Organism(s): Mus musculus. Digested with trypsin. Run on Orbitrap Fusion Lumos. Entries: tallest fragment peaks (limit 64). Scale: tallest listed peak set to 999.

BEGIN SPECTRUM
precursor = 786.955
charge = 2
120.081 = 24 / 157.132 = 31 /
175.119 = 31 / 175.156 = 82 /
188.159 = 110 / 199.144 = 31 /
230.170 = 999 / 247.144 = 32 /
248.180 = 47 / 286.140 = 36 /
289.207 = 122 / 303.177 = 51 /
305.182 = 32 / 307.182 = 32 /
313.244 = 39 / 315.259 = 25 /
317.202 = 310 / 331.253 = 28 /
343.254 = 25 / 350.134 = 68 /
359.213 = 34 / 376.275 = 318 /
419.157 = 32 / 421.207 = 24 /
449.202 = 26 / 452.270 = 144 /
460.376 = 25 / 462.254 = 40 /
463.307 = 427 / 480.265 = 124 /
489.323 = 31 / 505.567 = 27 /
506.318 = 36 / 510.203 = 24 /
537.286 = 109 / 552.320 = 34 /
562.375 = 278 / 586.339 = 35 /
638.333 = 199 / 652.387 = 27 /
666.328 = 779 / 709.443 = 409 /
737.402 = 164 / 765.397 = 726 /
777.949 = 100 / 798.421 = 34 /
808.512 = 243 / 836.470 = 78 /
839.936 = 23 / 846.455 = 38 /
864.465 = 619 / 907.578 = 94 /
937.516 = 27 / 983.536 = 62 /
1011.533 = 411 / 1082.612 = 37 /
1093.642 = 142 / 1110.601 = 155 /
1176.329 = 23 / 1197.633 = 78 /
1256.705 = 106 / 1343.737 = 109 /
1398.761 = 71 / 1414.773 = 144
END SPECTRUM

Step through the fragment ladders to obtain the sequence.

The 2+ precursor at m/z 786.955 corresponds to a neutral mass of 1571.895 Da.

y series (read from the C-terminus; start 19.018, water plus a proton):
y1 376.275: +357.257 = K(+229.16)
y2 463.307: +87.032 = S
y3 562.375: +99.068 = V
y4 709.443: +147.068 = F
y5 808.512: +99.069 = V
y6 907.578: +99.066 = V
y? 1093.642: +186.064 = tentatively W, or A + D, or E + G, order unknown
y? 1256.705: +163.063 = Y
Last y ion to whole peptide (MH+): 316.20 = S with the terminal +229.16

Start at 1.007 (a proton) and follow the b series from the N-terminus:
b1 317.202: +316.195 = S with the terminal +229.16
b2 480.265: +163.063 = Y
b3 537.286: +57.021 = G
b4 666.328: +129.042 = E
b5 765.397: +99.069 = V
b6 864.465: +99.068 = V
b7 1011.533: +147.068 = F
b8 1110.601: +99.068 = V
b9 1197.633: +87.032 = S
Remainder from the last b ion to MH+ minus water: 357.26 = K(+229.16)

The peptide in the match is (tmt)-SYGEVVFVSK(tmt), at 1571.896 Da by calculation.

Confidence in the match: 99%
Explained peaks:
m/z 376.275: y1+
m/z 463.307: y2+
m/z 562.375: y3+
m/z 709.443: y4+
m/z 808.512: y5+
m/z 907.578: y6+
m/z 1093.642: y8+
m/z 1256.705: y9+
m/z 317.202: b1+
m/z 480.265: b2+
m/z 537.286: b3+
m/z 666.328: b4+
m/z 765.397: b5+
m/z 864.465: b6+
m/z 1011.533: b7+
m/z 1110.601: b8+
m/z 1197.633: b9+
m/z 462.254: b2-H2O+
m/z 846.455: b6-H2O+
m/z 289.207: a1+
m/z 452.270: a2+
m/z 638.333: a4+
m/z 737.402: a5+
m/z 836.470: a6+
m/z 983.536: a7+
m/z 1082.612: a8+
m/z 777.949: p-H2O++
m/z 199.144: int(VV)
m/z 247.144: int(VF)
m/z 286.140: int(GEV)
m/z 350.134: int(YGE)
m/z 449.202: int(YGEV)
m/z 120.081: F immonium
m/z 230.170: whole tag